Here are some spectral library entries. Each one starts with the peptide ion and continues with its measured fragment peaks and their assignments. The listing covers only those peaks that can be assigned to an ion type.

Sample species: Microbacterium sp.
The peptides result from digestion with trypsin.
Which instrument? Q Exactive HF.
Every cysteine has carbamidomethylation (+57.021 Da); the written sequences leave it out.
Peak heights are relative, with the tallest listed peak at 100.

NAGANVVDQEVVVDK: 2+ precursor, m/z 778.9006
m/z: 129.103 Int.: 15 y1-H2O
m/z: 147.112 Int.: 15 y1
m/z: 158.092 Int.: 59 a2
m/z: 186.087 Int.: 99 b2
m/z: 243.108 Int.: 100 b3
m/z: 262.138 Int.: 19 y2
m/z: 314.144 Int.: 18 b4
m/z: 361.207 Int.: 29 y3
m/z: 460.276 Int.: 16 y4
m/z: 931.482 Int.: 18 y8
m/z: 1030.534 Int.: 48 y9
P(correct): 99%

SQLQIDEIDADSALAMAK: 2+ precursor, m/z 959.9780
m/z: 147.113 Int.: 6 y1
m/z: 198.087 Int.: 2 b2-H2O
m/z: 199.071 Int.: 9 b2-NH3
m/z: 214.155 Int.: 7 int QL-CO
m/z: 216.098 Int.: 100 b2
m/z: 218.150 Int.: 8 y2
m/z: 242.150 Int.: 30 int QL
m/z: 245.077 Int.: 3 int DE
m/z: 311.171 Int.: 3 b3-H2O
m/z: 312.157 Int.: 3 b3-NH3
m/z: 329.182 Int.: 32 b3
m/z: 349.191 Int.: 11 y3
m/z: 355.232 Int.: 2 int LQI
m/z: 357.176 Int.: 3 int QID
m/z: 358.163 Int.: 6 int IDE
m/z: 420.229 Int.: 15 y4
m/z: 440.215 Int.: 9 b4-NH3
m/z: 457.239 Int.: 11 b4
m/z: 470.261 Int.: 2 int LQID
m/z: 533.312 Int.: 7 y5
m/z: 553.297 Int.: 2 b5-NH3
m/z: 570.329 Int.: 3 b5
m/z: 604.351 Int.: 3 y6
m/z: 691.381 Int.: 7 y7
m/z: 806.402 Int.: 3 y8
m/z: 877.446 Int.: 7 y9
m/z: 992.473 Int.: 21 y10
m/z: 1105.548 Int.: 9 y11
m/z: 1234.605 Int.: 8 y12
m/z: 1235.608 Int.: 9 y12 13C
m/z: 1349.626 Int.: 12 y13
m/z: 1462.698 Int.: 9 y14
m/z: 1573.748 Int.: 2 y15-NH3
P(correct): 99%

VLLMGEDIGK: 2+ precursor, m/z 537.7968
m/z: 84.081 Int.: 4 K-NH3 immonium
m/z: 86.097 Int.: 88 L/I immonium
m/z: 88.040 Int.: 2 D immonium
m/z: 104.053 Int.: 3 M immonium
m/z: 129.103 Int.: 5 y1-H2O
m/z: 130.087 Int.: 1 y1-NH3
m/z: 147.113 Int.: 4 y1
m/z: 185.165 Int.: 100 a2
m/z: 186.123 Int.: 2 y2-H2O
m/z: 189.070 Int.: 1 int MG
m/z: 199.180 Int.: 8 int LL-CO
m/z: 204.134 Int.: 17 y2
m/z: 213.160 Int.: 70 b2
m/z: 217.137 Int.: 11 int LM-CO
m/z: 227.176 Int.: 4 int LL
m/z: 245.133 Int.: 5 int LM
m/z: 302.098 Int.: 8 int GED
m/z: 302.153 Int.: 1 int LMG
m/z: 317.218 Int.: 16 y3
m/z: 318.110 Int.: 2 int MGE
m/z: 326.244 Int.: 9 b3
m/z: 415.181 Int.: 3 int GEDI
m/z: 432.248 Int.: 7 y4
m/z: 433.137 Int.: 8 int MGED
m/z: 618.309 Int.: 31 y6
m/z: 749.348 Int.: 31 y7
m/z: 862.434 Int.: 40 y8
m/z: 975.527 Int.: 6 y9
P(correct): 99%

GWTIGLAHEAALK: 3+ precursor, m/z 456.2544
m/z: 110.072 Int.: 19 H immonium
m/z: 129.102 Int.: 34 y1-H2O
m/z: 130.086 Int.: 34 y1-NH3
m/z: 147.113 Int.: 44 y1
m/z: 159.092 Int.: 16 W immonium
m/z: 216.114 Int.: 100 a2
m/z: 244.108 Int.: 61 b2
m/z: 260.197 Int.: 9 y2
m/z: 272.160 Int.: 16 int TIG
m/z: 338.146 Int.: 4 int AHE
m/z: 345.156 Int.: 3 b3
m/z: 370.208 Int.: 3 y7++
m/z: 379.210 Int.: 3 int GLAH
m/z: 402.271 Int.: 12 y4
m/z: 409.181 Int.: 10 int AHEA
m/z: 531.311 Int.: 16 y5
m/z: 668.371 Int.: 19 y6
m/z: 739.411 Int.: 22 y7
m/z: 852.493 Int.: 4 y8
m/z: 909.516 Int.: 46 y9
P(correct): 99%

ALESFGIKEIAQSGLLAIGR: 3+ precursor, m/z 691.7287
m/z: 143.119 Int.: 3 int GI-CO
m/z: 157.134 Int.: 100 a2
m/z: 158.093 Int.: 6 y1-NH3
m/z: 171.113 Int.: 2 int GI
m/z: 175.119 Int.: 16 y1
m/z: 185.129 Int.: 67 b2
m/z: 199.072 Int.: 7 int ES-H2O
m/z: 200.103 Int.: 7 int AQ
m/z: 215.115 Int.: 8 y2-NH3
m/z: 215.140 Int.: 6 int LE-CO
m/z: 216.098 Int.: 3 int QS
m/z: 217.082 Int.: 3 int ES
m/z: 232.141 Int.: 19 y2
m/z: 235.108 Int.: 3 int SF
m/z: 240.136 Int.: 3 int KE-H2O
m/z: 242.186 Int.: 2 int IK
m/z: 243.135 Int.: 4 int LE
m/z: 258.147 Int.: 8 int KE
m/z: 284.196 Int.: 3 int GLL
m/z: 292.130 Int.: 9 int SFG
m/z: 314.172 Int.: 8 b3
m/z: 328.198 Int.: 4 y3-NH3
m/z: 345.223 Int.: 21 y3
m/z: 371.228 Int.: 3 int IKE
m/z: 399.231 Int.: 2 y4-NH3
m/z: 401.210 Int.: 6 b4
m/z: 416.262 Int.: 50 y4
m/z: 428.251 Int.: 6 int GIKE
m/z: 442.266 Int.: 11 int KEIA
m/z: 529.348 Int.: 43 y5
m/z: 530.268 Int.: 2 b5-H2O
m/z: 605.294 Int.: 3 b6
m/z: 642.435 Int.: 14 y6
m/z: 699.453 Int.: 37 y7
m/z: 786.486 Int.: 51 y8
m/z: 897.516 Int.: 7 y9-NH3
m/z: 914.547 Int.: 19 y9
m/z: 957.502 Int.: 3 b9-H2O
m/z: 968.553 Int.: 2 y10-NH3
m/z: 975.520 Int.: 14 b9
m/z: 985.581 Int.: 29 y10
m/z: 1088.595 Int.: 6 b10
m/z: 1098.658 Int.: 11 y11
m/z: 1159.635 Int.: 7 b11
m/z: 1227.710 Int.: 10 y12
m/z: 1355.794 Int.: 9 y13
P(correct): 99%